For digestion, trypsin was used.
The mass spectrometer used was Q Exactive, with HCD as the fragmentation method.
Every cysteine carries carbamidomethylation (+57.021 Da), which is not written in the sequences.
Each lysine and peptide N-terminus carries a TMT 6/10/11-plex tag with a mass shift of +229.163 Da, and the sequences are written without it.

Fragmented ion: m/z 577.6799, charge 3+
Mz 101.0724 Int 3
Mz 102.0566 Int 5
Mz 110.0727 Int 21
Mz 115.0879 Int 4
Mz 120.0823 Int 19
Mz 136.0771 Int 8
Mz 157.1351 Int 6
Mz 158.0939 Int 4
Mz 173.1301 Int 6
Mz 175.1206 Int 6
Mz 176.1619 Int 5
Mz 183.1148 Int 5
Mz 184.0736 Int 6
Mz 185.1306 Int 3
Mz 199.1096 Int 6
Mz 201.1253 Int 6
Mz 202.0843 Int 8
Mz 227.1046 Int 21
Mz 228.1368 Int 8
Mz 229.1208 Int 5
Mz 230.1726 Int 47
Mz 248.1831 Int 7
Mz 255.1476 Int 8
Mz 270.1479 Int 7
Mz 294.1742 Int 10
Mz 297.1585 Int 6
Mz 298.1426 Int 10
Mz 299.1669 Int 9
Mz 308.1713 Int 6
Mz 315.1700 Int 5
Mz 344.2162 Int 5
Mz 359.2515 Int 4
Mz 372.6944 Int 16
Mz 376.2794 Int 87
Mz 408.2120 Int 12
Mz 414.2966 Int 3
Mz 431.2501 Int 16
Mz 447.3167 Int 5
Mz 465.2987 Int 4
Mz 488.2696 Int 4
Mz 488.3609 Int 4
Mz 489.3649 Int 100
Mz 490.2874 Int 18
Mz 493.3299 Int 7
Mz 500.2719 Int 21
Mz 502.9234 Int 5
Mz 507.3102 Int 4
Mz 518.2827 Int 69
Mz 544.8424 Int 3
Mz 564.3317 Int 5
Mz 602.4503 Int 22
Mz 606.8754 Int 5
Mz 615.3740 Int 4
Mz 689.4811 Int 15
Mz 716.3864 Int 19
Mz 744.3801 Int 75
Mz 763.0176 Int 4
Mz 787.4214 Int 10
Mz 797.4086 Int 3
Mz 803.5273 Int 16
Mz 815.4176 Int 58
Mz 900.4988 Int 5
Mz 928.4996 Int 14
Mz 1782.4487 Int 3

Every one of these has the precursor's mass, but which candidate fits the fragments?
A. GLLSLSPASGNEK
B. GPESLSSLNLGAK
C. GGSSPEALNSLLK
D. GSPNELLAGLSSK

C. Matching the b and y ions to the spectrum gives 1 for A, 2 for B, 11 for C and 1 for D.

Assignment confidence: firm, 99%
Peak identities: immonium E 102.06, AL-CO internal 157.14, SL-CO internal 173.13, SL-H2O internal 183.11, NS-H2O internal 184.07, AL internal 185.13, PE-CO internal 199.11, SL internal 201.13, NS internal 202.08, PE internal 227.10, LN internal 228.14, whole tag 230.17, LNS-H2O internal 297.16, PEA internal 298.14, LNS internal 315.17, b(2)+ 344.22, y(1)-NH3+ 359.25, y(1)+ 376.28, b(3)+ 431.25, y(2)+ 489.36, a(4)+ 490.29, b(4)-H2O+ 500.27, b(4)+ 518.28, y(3)+ 602.45, y(4)+ 689.48, a(6)+ 716.39, b(6)+ 744.38, a(7)+ 787.42, b(7)-H2O+ 797.41, y(5)+ 803.53, b(7)+ 815.42, b(8)+ 928.50